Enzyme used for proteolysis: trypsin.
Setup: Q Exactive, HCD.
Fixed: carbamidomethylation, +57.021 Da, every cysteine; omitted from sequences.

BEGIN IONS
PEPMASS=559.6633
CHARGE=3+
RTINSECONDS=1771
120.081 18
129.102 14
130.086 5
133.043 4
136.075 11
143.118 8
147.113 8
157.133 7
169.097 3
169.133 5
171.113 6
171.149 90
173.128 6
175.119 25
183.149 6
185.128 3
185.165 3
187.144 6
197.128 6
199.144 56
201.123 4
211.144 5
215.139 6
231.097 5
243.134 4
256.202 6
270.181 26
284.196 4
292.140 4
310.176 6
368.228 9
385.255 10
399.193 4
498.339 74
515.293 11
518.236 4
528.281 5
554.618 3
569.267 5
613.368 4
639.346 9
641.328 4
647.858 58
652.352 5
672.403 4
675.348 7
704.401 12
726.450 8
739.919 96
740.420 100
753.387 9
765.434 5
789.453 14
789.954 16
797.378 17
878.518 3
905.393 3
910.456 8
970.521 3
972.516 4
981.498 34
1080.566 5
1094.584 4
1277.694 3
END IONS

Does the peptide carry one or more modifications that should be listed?
The answer is no.

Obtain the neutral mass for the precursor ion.
The m/z less the proton mass (1.00728), all multiplied by 3, is 1675.968 Da.

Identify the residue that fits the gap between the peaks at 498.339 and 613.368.
The gap is 115.029, which matches aspartate (D), residue mass 115.027.

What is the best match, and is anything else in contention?
VVALPAREDIDLPIR [99%]

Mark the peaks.
y13^2 iso1: 740.420
y13^2: 739.919
a2: 171.149
y4: 498.339
y11^2: 647.858
b2: 199.144
b3: 270.181
y1: 175.119
y14^2 iso1: 789.954
y14^2: 789.453
y12^2: 704.401
y3: 385.255
y3-NH3: 368.228
y11-NH3^2: 639.346
y6: 726.450
int(VA-CO): 143.118
int(AL-CO): 157.133
int(LP-CO): 183.149
int(VA): 171.113
int(LP): 211.144
int(PARED): 569.267
int(VAL): 284.196
y5: 613.368
int(PA): 169.097
y8: 970.521
y11-NH3: 1277.694
int(AL): 185.128

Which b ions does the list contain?
b2 and b3.

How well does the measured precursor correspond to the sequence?
By calculation the m/z is 559.6613, which means an error of +3.6 ppm.

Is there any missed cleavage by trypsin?
1 in total, after R7.

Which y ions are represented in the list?
y1, y3, y4, y5, y6, y8, y11, y12, y13 and y14.